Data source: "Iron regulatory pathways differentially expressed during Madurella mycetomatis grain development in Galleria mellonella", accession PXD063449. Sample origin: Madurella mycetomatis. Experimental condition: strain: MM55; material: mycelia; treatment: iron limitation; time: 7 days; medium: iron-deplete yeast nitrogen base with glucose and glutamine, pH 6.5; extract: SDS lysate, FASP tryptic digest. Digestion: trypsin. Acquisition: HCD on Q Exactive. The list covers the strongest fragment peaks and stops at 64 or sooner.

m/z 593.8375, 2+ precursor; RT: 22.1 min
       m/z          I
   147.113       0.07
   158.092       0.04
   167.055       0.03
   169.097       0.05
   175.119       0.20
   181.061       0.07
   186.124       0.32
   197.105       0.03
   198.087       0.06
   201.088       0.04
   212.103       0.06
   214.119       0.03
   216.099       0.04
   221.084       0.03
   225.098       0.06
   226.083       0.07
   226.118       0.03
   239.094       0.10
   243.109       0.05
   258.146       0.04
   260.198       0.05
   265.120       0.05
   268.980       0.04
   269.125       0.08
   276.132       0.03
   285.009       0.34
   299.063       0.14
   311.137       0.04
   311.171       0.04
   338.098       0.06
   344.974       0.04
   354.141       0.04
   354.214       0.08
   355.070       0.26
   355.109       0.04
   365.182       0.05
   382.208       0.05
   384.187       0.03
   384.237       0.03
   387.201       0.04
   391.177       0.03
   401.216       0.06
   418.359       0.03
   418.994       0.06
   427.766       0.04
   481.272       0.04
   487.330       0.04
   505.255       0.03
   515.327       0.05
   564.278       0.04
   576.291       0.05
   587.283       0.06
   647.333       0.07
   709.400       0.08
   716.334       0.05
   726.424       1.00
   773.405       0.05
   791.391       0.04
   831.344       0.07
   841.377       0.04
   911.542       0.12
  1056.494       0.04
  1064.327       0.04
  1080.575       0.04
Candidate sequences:
1. GAFGKPNGIVAR, probability 99%
Molecular formula: C53H87N17O14
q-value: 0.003
Protein: Uncharacterized protein (MMYC01_205611, A0A175W0T9)
Species: Madurella mycetomatis
Observed mass: 1185.660 Da
Peaks accounted for:
y1-NH3	158.092
y1	175.119
PNG internal	269.125
b3	276.132
b8²⁺	365.182
PNGI internal	382.208
y8²⁺	427.766
y5	515.327
y7-NH3	709.400
y7	726.424
y9	911.542